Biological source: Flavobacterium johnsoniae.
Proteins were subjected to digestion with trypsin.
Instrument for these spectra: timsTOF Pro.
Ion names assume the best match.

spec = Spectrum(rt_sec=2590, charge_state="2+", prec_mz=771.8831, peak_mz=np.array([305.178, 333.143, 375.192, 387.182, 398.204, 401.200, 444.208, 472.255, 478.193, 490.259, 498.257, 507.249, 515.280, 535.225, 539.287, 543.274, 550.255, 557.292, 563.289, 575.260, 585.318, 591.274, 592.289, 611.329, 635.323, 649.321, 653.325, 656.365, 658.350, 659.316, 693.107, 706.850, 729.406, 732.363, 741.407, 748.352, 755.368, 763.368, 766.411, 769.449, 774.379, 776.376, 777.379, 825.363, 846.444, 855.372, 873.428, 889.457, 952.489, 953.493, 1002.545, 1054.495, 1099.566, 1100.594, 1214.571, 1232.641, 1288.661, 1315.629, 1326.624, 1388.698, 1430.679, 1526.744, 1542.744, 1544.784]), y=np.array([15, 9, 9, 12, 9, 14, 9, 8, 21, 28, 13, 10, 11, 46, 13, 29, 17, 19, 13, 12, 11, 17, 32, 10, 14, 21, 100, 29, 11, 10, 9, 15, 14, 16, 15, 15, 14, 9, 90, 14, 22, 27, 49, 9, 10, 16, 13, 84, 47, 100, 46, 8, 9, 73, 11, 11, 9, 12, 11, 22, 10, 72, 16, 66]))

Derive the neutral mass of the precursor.
It is 1541.752 Da, since (m/z − 1.00728) × 2 gives that value.

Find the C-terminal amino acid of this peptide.
K, lysine.

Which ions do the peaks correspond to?
y(3) +TGK at 305.178, y(5) +GQ at 490.259, y(6) +Y at 653.325, y(7) +L at 766.411, y(8) +W at 952.489, y(9) +F at 1099.566, b(4) at 444.208, b(5) +F at 591.274, y(5)-H2O at 472.255, y(6)-H2O at 635.323, y(7)-NH3²⁺ at 375.192, y(11)-NH3²⁺ at 649.321, b(7)-NH3 at 873.428, precursor-NH3²⁺ at 763.368, int DTNF at 478.193

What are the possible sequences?
IDTNFWLYGQTGK - 0.99

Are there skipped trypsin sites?
None present.

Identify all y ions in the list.
y3, y5, y6, y7, y8 and y9.

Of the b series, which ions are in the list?
b4 and b5.

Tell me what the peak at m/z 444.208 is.
m/z 444.208 is assigned as b(4), that is, the first 4 residues (IDTN), charge 1+.